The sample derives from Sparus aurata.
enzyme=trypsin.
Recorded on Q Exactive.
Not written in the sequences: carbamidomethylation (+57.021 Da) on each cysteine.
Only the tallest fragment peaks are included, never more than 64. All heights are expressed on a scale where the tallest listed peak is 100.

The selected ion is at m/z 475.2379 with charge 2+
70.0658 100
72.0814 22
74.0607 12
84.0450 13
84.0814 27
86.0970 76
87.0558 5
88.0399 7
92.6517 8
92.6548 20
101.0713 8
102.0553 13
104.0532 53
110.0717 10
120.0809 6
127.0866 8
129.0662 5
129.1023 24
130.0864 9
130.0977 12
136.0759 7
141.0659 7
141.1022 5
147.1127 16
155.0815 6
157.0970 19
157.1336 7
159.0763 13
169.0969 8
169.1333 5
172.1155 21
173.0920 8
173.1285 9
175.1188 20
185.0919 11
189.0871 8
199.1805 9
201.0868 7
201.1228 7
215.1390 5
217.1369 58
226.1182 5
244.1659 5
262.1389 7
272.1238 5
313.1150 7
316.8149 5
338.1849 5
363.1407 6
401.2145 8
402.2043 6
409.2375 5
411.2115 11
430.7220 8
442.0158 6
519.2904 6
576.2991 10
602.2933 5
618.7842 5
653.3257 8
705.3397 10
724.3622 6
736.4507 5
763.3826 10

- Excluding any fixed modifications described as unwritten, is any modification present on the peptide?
  No modifications to list.

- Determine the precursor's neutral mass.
  Applying (m/z − 1.00728) × 2 yields 948.461 Da.

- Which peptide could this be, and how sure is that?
  MLESNIDK
Reliability: 95%

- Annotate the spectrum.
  {"86.0970": "immonium L/I", "217.1369": "a2", "104.0532": "immonium M", "84.0814": "immonium K-NH3", "129.1023": "y1-H2O", "147.1127": "y1", "102.0553": "immonium E", "84.0450": "immonium E-H2O", "576.2991": "y5", "705.3397": "y6", "130.0864": "y1-NH3", "88.0399": "immonium D", "262.1389": "y2", "87.0558": "immonium N"}

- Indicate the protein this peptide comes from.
  thiopurine S-methyltransferase (LOC115578729, A0A671VXK9), residues 63 to 70.

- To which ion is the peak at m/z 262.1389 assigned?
  m/z 262.1389 is due to y2, that is, the last 2 residues (DK), charge 1+.

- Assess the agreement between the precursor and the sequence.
  Error in ppm: +2.8 (calculated m/z 475.2366).

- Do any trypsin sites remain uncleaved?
  None were missed.